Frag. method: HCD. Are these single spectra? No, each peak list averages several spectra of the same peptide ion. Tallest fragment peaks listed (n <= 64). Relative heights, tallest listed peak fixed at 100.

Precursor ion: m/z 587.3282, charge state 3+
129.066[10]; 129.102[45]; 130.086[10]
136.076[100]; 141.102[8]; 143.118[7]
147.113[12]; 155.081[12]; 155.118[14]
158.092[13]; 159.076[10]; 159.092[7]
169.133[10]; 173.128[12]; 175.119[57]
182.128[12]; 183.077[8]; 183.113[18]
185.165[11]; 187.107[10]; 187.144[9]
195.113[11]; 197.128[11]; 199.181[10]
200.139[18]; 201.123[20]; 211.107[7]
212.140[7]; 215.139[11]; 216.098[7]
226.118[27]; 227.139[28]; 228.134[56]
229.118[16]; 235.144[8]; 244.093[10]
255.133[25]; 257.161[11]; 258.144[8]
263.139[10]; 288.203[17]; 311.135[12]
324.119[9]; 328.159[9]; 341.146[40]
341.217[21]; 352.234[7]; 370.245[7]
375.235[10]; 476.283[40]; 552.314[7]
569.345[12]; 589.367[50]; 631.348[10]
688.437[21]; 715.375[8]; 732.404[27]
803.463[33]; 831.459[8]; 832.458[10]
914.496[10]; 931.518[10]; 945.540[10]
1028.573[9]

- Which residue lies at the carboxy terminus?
  That is arginine (R).

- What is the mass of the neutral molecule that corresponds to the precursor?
  M = (m/z − 1.00728) × 3 = 1758.963 Da.

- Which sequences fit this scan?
  KIQAQYPQDVITTVR
ID confidence: very strong, 99%
Runners-up: none

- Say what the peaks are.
  Imm-Y 136.076, y1 175.119, y5 589.367, internal PQD 341.146, y4 476.283, y7 803.463, b6 732.404, internal PQ 226.118, y6 688.437, internal TV 201.123, internal TV-H2O 183.113, y1-NH3 158.092, b5 569.345, internal TV-CO 173.128, internal IT 215.139, internal IT-H2O 197.128, y2-NH3 257.161, y3 375.235, internal QD 244.093, y8-NH3 914.496, y8 931.518, internal QAQ 328.159, internal IT-CO 187.144, y9 1028.573, b6-NH3 715.375, b3-H2O 352.234, b4-H2O 2+ 212.140, b5-NH3 552.314, internal QD-CO 216.098, b3 370.245

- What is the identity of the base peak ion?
  m/z 136.076 corresponds to Imm-Y, i.e. the immonium ion of tyrosine.

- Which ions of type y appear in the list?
  y1, y3, y4, y5, y6, y7, y8 and y9.

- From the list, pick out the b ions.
  b3, b5 and b6.